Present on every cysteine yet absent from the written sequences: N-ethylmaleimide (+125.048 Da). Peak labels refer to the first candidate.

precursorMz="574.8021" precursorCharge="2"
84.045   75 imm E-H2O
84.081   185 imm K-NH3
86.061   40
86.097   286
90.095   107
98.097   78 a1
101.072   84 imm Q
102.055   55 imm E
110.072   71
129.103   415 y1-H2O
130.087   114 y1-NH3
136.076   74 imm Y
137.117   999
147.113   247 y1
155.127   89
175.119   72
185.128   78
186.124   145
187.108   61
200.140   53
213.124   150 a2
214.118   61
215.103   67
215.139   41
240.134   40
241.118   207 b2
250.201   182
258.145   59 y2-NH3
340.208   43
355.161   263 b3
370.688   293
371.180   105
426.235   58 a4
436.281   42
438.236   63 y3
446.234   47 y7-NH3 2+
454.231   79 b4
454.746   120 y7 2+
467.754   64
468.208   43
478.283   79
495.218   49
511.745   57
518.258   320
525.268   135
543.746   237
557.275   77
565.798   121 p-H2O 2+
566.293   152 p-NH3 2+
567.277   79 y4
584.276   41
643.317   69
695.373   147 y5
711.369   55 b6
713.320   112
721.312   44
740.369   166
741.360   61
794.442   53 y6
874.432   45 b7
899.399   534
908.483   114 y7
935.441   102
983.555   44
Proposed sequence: [Delta:H(2)C(2)]-VDNVKEYQK (confidence 0.55)

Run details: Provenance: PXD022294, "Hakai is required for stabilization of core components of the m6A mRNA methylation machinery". The sample was prepared from Drosophila melanogaster. Recorded for this sample: strain: S2R+; material: cells; silac mix: Hakai knockdown (heavy) vs lacZ control knockdown (light), forward. Proteolysis: trypsin. Fragmentation was carried out by HCD, with Q Exactive Plus as the instrument.